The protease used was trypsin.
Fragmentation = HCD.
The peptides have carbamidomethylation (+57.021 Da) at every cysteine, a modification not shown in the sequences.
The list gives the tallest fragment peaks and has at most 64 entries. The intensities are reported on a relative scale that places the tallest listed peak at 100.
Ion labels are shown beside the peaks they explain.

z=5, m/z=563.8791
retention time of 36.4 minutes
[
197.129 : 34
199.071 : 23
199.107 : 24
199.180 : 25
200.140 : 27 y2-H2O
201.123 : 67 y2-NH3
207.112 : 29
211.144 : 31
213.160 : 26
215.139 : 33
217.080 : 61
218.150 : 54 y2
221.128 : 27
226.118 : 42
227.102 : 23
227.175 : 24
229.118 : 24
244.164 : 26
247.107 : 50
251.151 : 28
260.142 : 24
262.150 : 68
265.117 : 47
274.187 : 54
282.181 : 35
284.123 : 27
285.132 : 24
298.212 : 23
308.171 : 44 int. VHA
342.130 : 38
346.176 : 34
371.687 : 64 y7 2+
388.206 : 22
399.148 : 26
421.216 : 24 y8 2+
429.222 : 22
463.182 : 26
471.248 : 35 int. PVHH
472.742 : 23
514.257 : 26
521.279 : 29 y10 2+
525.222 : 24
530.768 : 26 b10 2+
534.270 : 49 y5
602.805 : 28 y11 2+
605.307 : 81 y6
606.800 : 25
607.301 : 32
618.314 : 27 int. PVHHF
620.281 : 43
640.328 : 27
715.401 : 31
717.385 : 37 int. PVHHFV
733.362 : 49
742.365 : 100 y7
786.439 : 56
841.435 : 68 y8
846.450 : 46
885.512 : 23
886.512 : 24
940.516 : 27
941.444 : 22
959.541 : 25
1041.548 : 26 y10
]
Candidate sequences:
  GQPVHHFVGTSTFSEYTVVHAGCVAK | high
Modified residues: only the fixed ones
Elemental formula: C126H187N35O37S
Precursor error: +1.5 ppm
Matched intensity: 34%
Bond coverage: 8 of 25
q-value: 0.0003
Neutral mass: 2814.359 Da